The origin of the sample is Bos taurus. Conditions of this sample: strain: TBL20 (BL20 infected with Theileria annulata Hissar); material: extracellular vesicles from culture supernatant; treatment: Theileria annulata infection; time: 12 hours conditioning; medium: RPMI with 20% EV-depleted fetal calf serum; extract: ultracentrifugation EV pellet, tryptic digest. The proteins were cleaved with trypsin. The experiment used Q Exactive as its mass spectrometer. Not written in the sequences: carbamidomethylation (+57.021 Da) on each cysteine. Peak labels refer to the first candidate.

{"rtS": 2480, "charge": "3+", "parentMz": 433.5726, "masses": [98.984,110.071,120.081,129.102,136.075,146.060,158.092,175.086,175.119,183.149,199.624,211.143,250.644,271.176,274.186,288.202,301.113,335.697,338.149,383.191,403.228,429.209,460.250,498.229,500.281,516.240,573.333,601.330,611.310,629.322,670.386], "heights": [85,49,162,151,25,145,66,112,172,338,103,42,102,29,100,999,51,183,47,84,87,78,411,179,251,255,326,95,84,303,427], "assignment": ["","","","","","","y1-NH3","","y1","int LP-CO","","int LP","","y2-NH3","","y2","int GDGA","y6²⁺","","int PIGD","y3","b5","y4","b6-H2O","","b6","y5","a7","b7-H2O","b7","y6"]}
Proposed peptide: KGDGASLPIGDLR
Confidence: high, 99%
Modified residues: none
Precursor mass error: -2.3 ppm
Cleavages seen: 8 of 12
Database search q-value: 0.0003
Precursor neutral mass: 1297.696 Da
Order taken from the database: K1-A5